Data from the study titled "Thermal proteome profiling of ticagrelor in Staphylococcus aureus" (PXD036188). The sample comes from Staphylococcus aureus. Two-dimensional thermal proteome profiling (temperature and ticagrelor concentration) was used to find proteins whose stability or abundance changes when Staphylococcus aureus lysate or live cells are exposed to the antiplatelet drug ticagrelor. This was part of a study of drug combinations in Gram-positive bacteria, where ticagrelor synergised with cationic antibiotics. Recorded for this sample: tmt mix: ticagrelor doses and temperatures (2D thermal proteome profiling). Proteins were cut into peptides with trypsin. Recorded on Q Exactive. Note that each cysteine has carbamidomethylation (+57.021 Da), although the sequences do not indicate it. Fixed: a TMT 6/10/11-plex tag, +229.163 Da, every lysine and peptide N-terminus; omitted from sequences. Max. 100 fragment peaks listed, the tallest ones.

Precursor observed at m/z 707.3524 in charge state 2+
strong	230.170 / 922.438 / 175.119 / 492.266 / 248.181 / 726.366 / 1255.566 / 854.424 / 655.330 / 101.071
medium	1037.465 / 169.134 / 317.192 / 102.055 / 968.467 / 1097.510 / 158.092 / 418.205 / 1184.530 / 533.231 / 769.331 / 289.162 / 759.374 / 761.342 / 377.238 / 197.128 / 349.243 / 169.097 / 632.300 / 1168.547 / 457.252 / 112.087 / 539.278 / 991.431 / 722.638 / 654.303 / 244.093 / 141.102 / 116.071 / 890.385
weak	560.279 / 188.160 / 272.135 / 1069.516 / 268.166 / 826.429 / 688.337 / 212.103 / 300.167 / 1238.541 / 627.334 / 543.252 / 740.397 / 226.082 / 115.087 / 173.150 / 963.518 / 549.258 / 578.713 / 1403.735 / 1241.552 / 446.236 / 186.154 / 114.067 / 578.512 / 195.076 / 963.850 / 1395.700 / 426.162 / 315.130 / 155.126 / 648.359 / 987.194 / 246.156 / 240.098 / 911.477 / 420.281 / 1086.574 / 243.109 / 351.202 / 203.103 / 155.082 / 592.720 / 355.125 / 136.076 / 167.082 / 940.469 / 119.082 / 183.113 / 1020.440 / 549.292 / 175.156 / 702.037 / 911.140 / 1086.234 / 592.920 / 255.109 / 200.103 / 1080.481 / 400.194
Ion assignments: 230.170 = tag ion; 922.438 = y8; 175.119 = y1; 492.266 = b2; 726.366 = b4; 854.424 = b5; 655.330 = b3; 101.071 = imm. Q; 1037.465 = y9; 317.192 = y3; 102.055 = imm. E; 968.467 = b6; 1097.510 = b7; 158.092 = y1-NH3; 759.374 = y7; 377.238 = b1; 349.243 = a1; 1168.547 = b8; 112.087 = imm. R-NH3; 244.093 = internal-NE; 560.279 = y5; 1069.516 = a7; 826.429 = a5; 688.337 = y6; 300.167 = y3-NH3; 627.334 = a3; 543.252 = y5-NH3; 226.082 = internal-NE-H2O; 446.236 = y4; 315.130 = internal-NEA; 246.156 = y2; 243.109 = internal-QN; 136.076 = imm. Y; 940.469 = a6; 1020.440 = y9-NH3; 200.103 = internal-AQ; 1080.481 = b7-NH3
Sequence: FDYAQNEAAR, 99%
Molecular formula: C59[13C]4H93N16[15N]O20 | Theoretical neutral mass: 1412.6887 Da | Mass error: +1.1 ppm | Matched intensity: 58% | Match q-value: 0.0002 | Residues whose order the peaks leave open: none